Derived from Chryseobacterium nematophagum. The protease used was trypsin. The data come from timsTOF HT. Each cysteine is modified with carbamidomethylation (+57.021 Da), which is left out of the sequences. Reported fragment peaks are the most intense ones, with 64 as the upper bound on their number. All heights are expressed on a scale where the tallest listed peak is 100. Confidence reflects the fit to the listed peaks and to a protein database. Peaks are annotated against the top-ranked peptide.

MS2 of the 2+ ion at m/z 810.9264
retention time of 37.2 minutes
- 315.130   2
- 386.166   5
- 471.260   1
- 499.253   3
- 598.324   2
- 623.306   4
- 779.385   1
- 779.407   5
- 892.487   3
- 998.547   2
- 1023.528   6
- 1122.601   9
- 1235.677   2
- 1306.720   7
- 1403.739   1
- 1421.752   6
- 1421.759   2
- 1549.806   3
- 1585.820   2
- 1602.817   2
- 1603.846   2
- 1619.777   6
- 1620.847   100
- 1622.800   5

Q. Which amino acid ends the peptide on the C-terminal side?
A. Lysine, written K.

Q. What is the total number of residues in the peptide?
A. Number of residues: 14.

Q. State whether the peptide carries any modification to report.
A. No modifications to list.

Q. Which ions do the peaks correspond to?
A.
315.130 → b3
386.166 → b4
471.260 → a5
499.253 → b5
598.324 → b6
623.306 → y5
779.407 → y6
892.487 → y7
998.547 → b9
1023.528 → y8
1122.601 → y9
1235.677 → y10
1306.720 → y11
1403.739 → y12-H2O
1421.752 → y12
1549.806 → y13
1620.847 → prec

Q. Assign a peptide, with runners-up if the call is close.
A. AQDAIVMLRPYSEK
Est. probability: 99%

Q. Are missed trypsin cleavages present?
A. No site was missed.

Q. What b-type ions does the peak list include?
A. b3, b4, b5, b6 and b9.

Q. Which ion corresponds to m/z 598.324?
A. The ion b6 gives the peak at m/z 598.324; it corresponds to the first 6 residues (AQDAIV), charge 1+.

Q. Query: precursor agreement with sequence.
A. Calc. m/z 810.9243, error +2.5 ppm.